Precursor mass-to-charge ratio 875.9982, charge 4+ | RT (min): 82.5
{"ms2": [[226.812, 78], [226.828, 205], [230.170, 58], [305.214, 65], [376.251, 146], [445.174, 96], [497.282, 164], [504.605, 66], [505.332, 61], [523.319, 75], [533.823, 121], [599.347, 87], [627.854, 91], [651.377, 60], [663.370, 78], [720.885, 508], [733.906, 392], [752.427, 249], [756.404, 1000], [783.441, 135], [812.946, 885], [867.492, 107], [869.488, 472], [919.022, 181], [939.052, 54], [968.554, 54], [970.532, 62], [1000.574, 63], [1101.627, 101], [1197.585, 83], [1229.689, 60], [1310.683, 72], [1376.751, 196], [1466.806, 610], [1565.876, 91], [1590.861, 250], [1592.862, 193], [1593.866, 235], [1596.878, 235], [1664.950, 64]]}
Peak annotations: b9 2+ (756.404); b10 2+ (812.946); y9 (1466.806); b8 2+ (720.885); b11 2+ (869.488); y9 2+ (733.906); b12 2+ (919.022); y4 (497.282); y10 2+ (783.441); b4 2+ (533.823); y10 (1565.876); b6 2+ (627.854); b5 2+ (599.347); b7 2+ (663.370); cleaved tag (305.214); y11 (1664.950); internal PYYNK[+304.2071] (970.532); b17 2+ (1229.689); y13 2+ (939.052); b13 2+ (968.554)
Match: [+304.2071]-K[+304.2071]AEEMGADAILVVVPYYNK[+304.2071]PPQR
Posterior probability: 99%
PTMs: a TMTpro tag on the N-terminus, a TMTpro tag on K1 and a TMTpro tag on K19 | Precursor error: -1.3 ppm | Share of listed intensity explained: 66% | Bond coverage: 13 of 22 | Neutral mass: 3499.964 Da

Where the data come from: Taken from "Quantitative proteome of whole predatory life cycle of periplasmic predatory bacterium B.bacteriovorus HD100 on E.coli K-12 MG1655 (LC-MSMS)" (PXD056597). Species of origin: Bdellovibrio bacteriovorus HD100. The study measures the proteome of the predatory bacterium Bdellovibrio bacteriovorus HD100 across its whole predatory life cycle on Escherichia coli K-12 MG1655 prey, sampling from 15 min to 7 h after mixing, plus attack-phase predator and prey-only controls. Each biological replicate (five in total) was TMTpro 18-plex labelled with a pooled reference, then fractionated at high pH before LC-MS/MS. Experimental condition: strain: HD100 and K-12 MG1655; material: cell pellet; genotype: wild type; medium: Ca/HEPES buffer. Digestion enzyme: trypsin. Which instrument? Orbitrap Fusion Lumos.